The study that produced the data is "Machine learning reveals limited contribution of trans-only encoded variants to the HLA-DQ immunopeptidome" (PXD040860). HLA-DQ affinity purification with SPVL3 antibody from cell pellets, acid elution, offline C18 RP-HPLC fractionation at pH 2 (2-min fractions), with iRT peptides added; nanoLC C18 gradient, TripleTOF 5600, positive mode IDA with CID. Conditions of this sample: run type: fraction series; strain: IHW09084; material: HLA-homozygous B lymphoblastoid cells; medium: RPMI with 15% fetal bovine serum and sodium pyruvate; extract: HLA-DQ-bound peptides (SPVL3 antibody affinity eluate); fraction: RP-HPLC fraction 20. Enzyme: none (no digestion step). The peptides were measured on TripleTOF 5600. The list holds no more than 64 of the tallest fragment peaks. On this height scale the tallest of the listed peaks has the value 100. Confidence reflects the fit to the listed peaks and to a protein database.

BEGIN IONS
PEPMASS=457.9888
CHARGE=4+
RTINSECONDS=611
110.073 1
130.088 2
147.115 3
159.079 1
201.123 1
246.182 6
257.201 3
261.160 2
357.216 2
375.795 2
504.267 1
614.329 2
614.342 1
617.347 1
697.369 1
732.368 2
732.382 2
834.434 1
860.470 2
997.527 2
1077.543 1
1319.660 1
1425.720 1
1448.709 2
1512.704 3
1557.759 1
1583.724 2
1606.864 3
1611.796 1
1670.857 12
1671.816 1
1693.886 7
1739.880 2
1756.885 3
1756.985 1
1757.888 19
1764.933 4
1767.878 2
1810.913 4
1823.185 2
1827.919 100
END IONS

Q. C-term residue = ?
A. That is lysine (K).

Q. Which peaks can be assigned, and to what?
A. [(147.115, "y1"), (246.182, "y2"), (504.267, "y4"), (617.347, "y5"), (732.382, "y6"), (860.470, "y7"), (997.527, "y8"), (1557.759, "y12"), (1670.857, "y13"), (1757.888, "y14"), (159.079, "b2"), (1583.724, "b13"), (130.088, "y1-NH3"), (357.216, "y3-H2O"), (1606.864, "y13-CH4SO"), (1693.886, "y14-CH4SO"), (1739.880, "y14-H2O"), (110.073, "H immonium")]

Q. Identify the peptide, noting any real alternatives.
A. ASLRQEM[Oxidation]HKDLEEVK (confident)